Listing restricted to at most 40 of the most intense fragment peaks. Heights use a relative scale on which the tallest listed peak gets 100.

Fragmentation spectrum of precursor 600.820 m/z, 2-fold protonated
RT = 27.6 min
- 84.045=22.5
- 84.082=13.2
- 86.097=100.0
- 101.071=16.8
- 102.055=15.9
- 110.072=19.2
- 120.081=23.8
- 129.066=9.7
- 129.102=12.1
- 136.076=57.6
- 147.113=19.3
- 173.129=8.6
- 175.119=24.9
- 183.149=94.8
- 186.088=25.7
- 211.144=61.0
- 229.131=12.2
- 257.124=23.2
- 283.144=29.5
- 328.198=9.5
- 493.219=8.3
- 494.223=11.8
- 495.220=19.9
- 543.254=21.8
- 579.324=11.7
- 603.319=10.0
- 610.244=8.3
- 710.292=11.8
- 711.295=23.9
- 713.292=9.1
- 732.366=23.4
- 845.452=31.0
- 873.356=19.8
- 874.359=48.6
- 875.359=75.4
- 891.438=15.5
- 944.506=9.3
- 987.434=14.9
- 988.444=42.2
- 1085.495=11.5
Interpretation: AGGAVIENLSNR
Conf.: 0.99
Not ruled out: nothing close
Calculated mass: 1199.6258 Da; Cleavages seen: 7 of 11; Precursor neutral mass: 1199.625 Da
Peak annotations: {"84.05": "E-H2O immonium", "86.10": "L/I immonium", "101.07": "a2", "102.06": "E immonium", "129.07": "b2", "175.12": "y1", "186.09": "b3", "229.13": "a4", "257.12": "b4", "603.32": "y5", "732.37": "y6", "845.45": "y7", "944.51": "y8"}

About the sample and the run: Proteolytic enzyme: trypsin. Fragmentation was carried out by HCD.